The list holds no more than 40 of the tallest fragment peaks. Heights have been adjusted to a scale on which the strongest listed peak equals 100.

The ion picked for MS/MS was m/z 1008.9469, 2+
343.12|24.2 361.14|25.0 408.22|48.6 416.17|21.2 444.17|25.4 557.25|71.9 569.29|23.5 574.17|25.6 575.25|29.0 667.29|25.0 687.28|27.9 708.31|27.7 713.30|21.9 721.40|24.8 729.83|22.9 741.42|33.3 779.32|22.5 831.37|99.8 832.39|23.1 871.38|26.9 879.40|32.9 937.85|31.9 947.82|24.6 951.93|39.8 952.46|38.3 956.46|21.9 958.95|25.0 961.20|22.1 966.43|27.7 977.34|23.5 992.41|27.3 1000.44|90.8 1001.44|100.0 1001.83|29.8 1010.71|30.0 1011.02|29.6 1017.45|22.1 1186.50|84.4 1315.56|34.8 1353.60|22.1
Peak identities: y3 = 408.22 | y8 = 1000.44 | y9 = 1186.50 | y14 2+ = 879.40 | b4 = 361.14 | b6 = 575.25 | b8 = 831.37 | b9 = 1017.45 | y11-NH3 2+ = 713.30 | b4-H2O = 343.12 | b5-H2O = 444.17 | b6-H2O = 557.25
Candidate sequences: {"DGSTTLQQWDDFSQFNK": "more likely than not, 75%"}

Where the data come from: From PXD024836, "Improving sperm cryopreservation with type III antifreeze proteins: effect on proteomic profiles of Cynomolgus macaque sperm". Conditions of this sample: organism: Macaca fascicularis; material: sperm. The digestion used trypsin. The data come from timsTOF Pro.